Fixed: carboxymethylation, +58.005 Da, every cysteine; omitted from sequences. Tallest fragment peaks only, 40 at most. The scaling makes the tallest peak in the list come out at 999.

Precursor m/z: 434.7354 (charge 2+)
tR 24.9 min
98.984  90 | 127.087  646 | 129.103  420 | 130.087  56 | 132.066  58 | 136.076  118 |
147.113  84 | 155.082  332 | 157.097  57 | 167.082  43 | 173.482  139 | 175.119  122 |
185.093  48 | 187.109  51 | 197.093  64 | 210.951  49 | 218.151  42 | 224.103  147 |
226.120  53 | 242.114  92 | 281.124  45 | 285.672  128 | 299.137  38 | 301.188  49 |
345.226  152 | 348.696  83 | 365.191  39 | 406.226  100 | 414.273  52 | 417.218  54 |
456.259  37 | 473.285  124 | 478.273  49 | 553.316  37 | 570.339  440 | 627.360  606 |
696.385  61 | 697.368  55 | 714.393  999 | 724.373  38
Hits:
  GPSGPQGLR - 0.99
Formula: C36H61N13O12
Monoisotopic mass: 867.4563 Da
Mass error: -0.0 ppm
Explained intensity: 75%
Cleavages seen: 7 of 8
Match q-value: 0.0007
Precursor neutral mass: 867.456 Da
Matched peaks: 127.087 -> a2, 155.082 -> b2, 157.097 -> int PS-CO, 167.082 -> int PS-H2O, 175.119 -> y1, 185.093 -> int PS, 224.103 -> b3-H2O, 226.120 -> int PQ, 242.114 -> b3, 281.124 -> b4-H2O, 285.672 -> y5(2+), 299.137 -> b4, 345.226 -> y3, 348.696 -> y7-H2O(2+), 406.226 -> y8(2+), 456.259 -> y4-NH3, 473.285 -> y4, 553.316 -> y5-NH3, 570.339 -> y5, 627.360 -> y6, 696.385 -> y7-H2O, 697.368 -> y7-NH3, 714.393 -> y7

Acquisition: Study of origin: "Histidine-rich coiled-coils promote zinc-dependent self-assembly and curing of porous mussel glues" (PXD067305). Origin (species): Mytilus edulis. The proteins were cleaved with trypsin. Data acquired on Orbitrap Fusion.